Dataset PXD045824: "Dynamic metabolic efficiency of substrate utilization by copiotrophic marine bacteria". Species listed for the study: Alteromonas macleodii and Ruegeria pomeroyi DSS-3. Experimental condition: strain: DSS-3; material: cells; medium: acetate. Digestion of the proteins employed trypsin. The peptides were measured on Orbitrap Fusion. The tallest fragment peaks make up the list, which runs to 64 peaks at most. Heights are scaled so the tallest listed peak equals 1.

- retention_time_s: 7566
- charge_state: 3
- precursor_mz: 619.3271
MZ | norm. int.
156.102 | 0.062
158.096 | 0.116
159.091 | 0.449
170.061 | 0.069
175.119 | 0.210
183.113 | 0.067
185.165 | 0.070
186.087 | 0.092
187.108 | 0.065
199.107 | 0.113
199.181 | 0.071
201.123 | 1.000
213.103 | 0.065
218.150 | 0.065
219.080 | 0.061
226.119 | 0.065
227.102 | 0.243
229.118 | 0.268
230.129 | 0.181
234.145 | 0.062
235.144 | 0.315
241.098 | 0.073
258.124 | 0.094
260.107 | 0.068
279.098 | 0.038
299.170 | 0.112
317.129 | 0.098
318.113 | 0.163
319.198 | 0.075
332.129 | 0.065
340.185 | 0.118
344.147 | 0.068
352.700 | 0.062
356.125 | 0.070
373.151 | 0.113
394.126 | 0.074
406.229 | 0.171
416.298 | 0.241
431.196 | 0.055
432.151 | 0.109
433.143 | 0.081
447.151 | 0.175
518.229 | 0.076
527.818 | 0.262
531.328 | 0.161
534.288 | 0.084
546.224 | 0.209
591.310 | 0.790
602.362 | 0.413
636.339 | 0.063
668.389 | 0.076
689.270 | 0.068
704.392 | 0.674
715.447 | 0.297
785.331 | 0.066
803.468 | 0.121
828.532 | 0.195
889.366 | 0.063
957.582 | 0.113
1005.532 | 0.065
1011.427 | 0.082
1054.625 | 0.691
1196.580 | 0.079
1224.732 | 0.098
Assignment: WADMQGLPELLADIKR (99%)
Modifications: none
Formula: C83H134N22O24S
Precursor mass error: -3.6 ppm
Matched intensity: 41%
Backbone bonds with an ion: 12 of 15
Protein match: Enoyl-CoA hydratase/isomerase/3-hydroxyacyl-CoA dehydrogenase (SPO0772, Q5LVD0)
Protein positions: 650-665
Taxon: Ruegeria pomeroyi
Residues whose order the peaks leave open: W1-A2, M4-Q5, I14-K15
Ion assignments: y9 1054.63, W immonium 159.09, y5 602.36, y6 715.45, y9^2+ 527.82, y3 416.30, y1 175.12, y7 828.53, a2 230.13, internal ADM 318.11, y4 531.33, internal LPE 340.19, y8 957.58, b3 373.15, internal QGL 299.17, y11 1224.73, internal MQG 317.13, b2 258.12, b9-17 1011.43, y12-17^2+ 668.39, b6 689.27, b7-17 785.33